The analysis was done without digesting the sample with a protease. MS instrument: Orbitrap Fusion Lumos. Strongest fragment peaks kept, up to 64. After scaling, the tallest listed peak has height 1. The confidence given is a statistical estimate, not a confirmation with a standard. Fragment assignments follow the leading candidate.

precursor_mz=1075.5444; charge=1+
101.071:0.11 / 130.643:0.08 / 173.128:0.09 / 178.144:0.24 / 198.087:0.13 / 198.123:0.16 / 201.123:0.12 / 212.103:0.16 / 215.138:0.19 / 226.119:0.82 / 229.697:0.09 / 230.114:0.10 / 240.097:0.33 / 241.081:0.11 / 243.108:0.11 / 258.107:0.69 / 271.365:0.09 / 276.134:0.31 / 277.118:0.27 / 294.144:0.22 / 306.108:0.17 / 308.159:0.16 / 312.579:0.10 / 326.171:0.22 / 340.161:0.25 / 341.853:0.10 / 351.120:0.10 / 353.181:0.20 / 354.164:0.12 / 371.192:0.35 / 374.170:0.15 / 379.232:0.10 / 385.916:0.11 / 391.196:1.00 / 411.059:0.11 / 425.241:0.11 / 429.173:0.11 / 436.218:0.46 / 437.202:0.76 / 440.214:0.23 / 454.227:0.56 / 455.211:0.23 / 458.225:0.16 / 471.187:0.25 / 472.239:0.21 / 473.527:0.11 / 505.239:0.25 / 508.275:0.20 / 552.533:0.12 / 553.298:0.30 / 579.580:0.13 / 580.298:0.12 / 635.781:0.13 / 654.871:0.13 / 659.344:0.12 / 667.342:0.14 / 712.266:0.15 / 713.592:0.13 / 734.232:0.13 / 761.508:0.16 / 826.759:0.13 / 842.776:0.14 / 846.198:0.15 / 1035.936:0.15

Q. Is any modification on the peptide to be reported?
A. None to report.

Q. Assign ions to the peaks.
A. 101.071: a1 | 230.114: a2 | 258.107: b2 | 276.134: y2-H2O | 294.144: y2 | 340.161: internal NPQ | 371.192: b3 | 391.196: y3 | 454.227: b4-H2O | 455.211: b4-NH3 | 472.239: b4 | 505.239: y4 | 553.298: b5-H2O | 667.342: b6-H2O

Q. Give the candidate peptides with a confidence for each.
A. QEITVNPQF (99%)

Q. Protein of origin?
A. COP9 signalosome complex subunit 3 (COPS3, Q9UNS2), residues 395 to 403.

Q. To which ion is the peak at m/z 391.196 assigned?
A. mz=391.196; ion=y3; description=the last 3 residues (PQF), charge 1+

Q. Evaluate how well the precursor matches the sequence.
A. That is an error of +2.4 ppm, since the calculated m/z is 1075.5419.